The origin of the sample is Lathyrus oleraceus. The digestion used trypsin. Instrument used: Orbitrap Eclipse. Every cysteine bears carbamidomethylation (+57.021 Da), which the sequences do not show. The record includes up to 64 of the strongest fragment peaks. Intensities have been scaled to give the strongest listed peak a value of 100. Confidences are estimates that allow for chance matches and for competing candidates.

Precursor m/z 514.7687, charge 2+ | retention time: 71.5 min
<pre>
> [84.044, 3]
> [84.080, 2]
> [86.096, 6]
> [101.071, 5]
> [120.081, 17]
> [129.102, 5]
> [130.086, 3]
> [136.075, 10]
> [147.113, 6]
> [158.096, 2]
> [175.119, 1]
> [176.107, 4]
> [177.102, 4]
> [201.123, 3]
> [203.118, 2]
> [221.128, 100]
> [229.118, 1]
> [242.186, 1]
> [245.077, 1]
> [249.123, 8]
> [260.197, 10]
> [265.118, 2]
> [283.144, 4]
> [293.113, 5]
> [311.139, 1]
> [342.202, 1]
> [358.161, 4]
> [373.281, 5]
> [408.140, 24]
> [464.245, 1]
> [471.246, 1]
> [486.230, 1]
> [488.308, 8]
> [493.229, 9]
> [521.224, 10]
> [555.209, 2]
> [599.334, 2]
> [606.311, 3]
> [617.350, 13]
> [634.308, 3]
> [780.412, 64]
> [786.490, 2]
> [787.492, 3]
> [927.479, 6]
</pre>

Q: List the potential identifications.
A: TFYEDILK
Confidence in the match: 0.99

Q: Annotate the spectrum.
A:
147.113  y1
260.197  y2
373.281  y3
488.308  y4
617.350  y5
780.412  y6
927.479  y7
464.245  y7++
249.123  b2
129.102  y1-H2O
130.086  y1-NH3
242.186  y2-H2O
599.334  y5-H2O
221.128  a2
201.123  DI-CO internal
229.118  DI internal
245.077  ED internal
265.118  YE-CO internal
283.144  FY-CO internal
293.113  YE internal
311.139  FY internal
342.202  DIL internal
358.161  EDI internal
408.140  YED internal
471.246  EDIL internal
521.224  YEDI internal
555.209  FYED internal
84.044  imm. E-H2O
84.080  imm. K-NH3
86.096  imm. L/I
120.081  imm. F
136.075  imm. Y

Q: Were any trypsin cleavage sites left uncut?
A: No site was missed.